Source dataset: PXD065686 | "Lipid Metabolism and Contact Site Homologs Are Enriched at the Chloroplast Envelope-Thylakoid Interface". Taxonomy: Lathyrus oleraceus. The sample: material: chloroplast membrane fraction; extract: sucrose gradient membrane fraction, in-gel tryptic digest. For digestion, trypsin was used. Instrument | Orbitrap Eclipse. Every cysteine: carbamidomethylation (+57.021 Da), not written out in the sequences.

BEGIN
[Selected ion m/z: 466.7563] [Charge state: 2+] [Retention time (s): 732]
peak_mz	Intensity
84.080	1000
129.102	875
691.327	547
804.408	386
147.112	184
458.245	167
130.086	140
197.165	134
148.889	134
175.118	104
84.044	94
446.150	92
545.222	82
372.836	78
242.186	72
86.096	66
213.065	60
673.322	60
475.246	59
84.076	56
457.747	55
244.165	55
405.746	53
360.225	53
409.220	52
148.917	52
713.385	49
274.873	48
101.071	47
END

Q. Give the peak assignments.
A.
mz,ion
147.11,y1
360.23,y3
475.25,y4
691.33,y6
804.41,y7
242.19,b2
129.10,y1-H2O
130.09,y1-NH3
673.32,y6-H2O
457.75,precursor-H2O++
458.25,precursor-NH3++
446.15,int. SEDN
84.04,imm E-H2O
84.08,imm K-NH3
86.10,imm L/I

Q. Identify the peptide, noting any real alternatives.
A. {"KLSEDNVK": "firm, 99%"}

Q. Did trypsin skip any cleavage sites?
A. 1 missed, following K1.